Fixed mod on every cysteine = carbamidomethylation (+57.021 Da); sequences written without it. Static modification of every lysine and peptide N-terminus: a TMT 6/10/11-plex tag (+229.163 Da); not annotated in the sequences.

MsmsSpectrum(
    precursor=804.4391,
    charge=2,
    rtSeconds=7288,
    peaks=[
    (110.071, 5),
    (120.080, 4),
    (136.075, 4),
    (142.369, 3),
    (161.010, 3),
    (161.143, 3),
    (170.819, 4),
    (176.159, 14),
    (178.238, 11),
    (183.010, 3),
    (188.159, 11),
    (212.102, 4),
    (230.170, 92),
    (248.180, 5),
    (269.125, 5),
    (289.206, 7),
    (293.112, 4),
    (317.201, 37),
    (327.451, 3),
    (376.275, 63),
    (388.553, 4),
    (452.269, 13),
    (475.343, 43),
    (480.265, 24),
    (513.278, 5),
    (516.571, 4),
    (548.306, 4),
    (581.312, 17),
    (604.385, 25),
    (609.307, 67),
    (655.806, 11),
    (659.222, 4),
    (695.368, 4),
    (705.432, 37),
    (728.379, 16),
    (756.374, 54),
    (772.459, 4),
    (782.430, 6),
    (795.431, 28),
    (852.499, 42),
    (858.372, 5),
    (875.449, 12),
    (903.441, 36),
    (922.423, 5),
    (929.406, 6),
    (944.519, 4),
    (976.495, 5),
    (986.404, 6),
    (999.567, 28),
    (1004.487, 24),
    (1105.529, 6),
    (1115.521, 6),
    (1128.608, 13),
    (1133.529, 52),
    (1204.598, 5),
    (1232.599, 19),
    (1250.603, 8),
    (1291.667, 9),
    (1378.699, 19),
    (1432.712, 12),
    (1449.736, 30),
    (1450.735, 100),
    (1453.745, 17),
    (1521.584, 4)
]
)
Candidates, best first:
1. SYEFFTEVK: 99%
Mods: only the fixed ones; Calculated monoisotopic mass: 1606.8649 Da; Cleavages seen: 8 of 8; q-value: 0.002; From protein: Aldehyde dehydrogenase domain-containing protein (ALDH8A1, A0ABI7X8L8); Protein's organism: Felis catus
Peak labels: 120.080 [Imm-F], 136.075 [Imm-Y], 230.170 [whole tag], 289.206 [a1], 293.112 [int YE], 317.201 [b1], 376.275 [y1], 452.269 [a2], 475.343 [y2], 480.265 [b2], 581.312 [a3], 604.385 [y3], 609.307 [b3], 705.432 [y4], 728.379 [a4], 756.374 [b4], 795.431 [prec-H2O(2+)], 852.499 [y5], 875.449 [a5], 903.441 [b5], 976.495 [a6], 999.567 [y6], 1004.487 [b6], 1105.529 [a7], 1115.521 [b7-H2O], 1128.608 [y7], 1133.529 [b7], 1204.598 [a8], 1232.599 [b8], 1291.667 [y8]

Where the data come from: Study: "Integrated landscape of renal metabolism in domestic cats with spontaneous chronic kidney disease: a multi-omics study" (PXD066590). The sample derives from Felis catus. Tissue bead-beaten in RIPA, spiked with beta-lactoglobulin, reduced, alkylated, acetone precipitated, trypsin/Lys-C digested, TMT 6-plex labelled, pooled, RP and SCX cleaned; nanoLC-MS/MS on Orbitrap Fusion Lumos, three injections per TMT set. Experimental condition: material: kidney cortex. enzyme=trypsin. The mass spectrometer used for acquisition was Orbitrap Fusion Lumos.